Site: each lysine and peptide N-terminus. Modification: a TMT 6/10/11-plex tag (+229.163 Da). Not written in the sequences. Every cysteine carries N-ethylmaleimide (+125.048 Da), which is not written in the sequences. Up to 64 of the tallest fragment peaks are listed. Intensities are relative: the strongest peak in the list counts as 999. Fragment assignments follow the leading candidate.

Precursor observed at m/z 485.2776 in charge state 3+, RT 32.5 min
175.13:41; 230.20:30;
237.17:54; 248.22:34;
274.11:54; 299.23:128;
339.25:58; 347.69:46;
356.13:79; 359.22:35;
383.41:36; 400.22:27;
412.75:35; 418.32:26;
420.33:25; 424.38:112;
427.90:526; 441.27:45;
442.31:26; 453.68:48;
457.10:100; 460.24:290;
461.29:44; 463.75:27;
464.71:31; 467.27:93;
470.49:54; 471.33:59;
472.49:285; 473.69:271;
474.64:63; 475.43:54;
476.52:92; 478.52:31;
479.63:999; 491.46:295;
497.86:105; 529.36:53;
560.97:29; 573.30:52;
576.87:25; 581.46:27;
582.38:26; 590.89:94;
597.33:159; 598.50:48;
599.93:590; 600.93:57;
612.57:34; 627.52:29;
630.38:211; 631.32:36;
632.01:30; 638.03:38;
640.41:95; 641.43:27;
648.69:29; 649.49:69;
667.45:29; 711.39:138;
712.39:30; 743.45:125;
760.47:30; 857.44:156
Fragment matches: 175.13: y(1) +R | 274.11: y(2) +V | 460.24: y(3) +W | 597.33: y(4) +H | 299.23: y(4)++ | 711.39: y(5) +N | 412.75: y(6)++ +L | 441.27: y(7)++ +G | 359.22: b(1) +E | 573.30: b(3) +LT | 630.38: b(4) +G | 743.45: b(5) +L | 857.44: b(6) +N | 497.86: b(7)++ +H | 590.89: b(8)++ +W | 640.41: b(9)++ +V | 479.63: p-H2O+++ | 461.29: y(3) isotope | 598.50: y(4) isotope | 712.39: y(5) isotope
Top hit: ELTGLNHWVR 0.99
Mods: only the fixed ones | Molecular formula: C63[13C]4H105N18[15N]O17 | Intensity explained: 44% | Bonds covered: 8 of 9 | Protein match: E3 ubiquitin-protein ligase TRAF7 (Traf7, Q922B6) | Protein positions: 439-448 | Species: Mus musculus | Measured neutral mass: 1452.811 Da

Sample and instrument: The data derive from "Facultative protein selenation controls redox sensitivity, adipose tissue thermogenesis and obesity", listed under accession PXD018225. organism=Mus musculus. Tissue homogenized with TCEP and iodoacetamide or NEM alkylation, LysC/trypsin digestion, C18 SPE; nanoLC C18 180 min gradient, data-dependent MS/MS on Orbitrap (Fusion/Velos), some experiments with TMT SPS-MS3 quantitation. Digestion was done with trypsin. Spectra from LTQ Orbitrap Velos, fragmentation method CID. Fragment m/z values are accurate only to about 0.5.